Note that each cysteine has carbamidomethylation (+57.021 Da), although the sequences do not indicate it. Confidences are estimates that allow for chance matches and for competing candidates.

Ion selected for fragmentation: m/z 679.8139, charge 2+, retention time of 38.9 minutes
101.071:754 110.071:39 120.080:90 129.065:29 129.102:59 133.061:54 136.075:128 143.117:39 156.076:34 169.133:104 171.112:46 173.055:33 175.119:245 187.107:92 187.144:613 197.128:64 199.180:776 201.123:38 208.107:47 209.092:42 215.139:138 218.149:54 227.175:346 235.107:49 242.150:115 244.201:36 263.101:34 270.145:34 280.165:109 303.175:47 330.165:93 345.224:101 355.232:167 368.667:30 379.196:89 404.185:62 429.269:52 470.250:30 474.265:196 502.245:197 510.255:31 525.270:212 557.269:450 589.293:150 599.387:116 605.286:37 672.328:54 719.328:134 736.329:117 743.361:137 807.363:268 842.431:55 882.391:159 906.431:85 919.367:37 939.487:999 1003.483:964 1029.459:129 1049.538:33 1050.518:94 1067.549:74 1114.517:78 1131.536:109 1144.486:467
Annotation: {"imm. F": 120.080, "imm. Y": 136.075, "y1": 175.119, "a2": 187.144, "b2-18": 197.128, "b2": 215.139, "b3": 330.165, "y5": 605.286, "y6": 719.328, "b6-18": 736.329, "y7": 882.391, "y8": 1029.459, "y9": 1144.486}
Rank 1: TIDFYNSEVDR
Est. probability: 99%
Elemental formula: C59H87N15O22; Theoretical neutral mass: 1357.6150 Da; Error: -1.3 ppm; Explained intensity: 23%; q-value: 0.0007
Probably mixed in: LIQPVAM[Oxidation]DEGLR, charge 2, m/z 679.36; its peaks: b2 227.175, y3 345.224, b3 355.232, y4 474.265, y5 589.293, y7 807.363, y8 906.431, y9 1003.483, y10 1131.536

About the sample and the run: Species in the dataset: Homo sapiens and Mycobacterium tuberculosis H37Rv. Experimental condition: material: exhaled breath condensate; extract: total protein, trypsin digest. Enzyme: trypsin. MS/MS acquired on Q Exactive HF-X.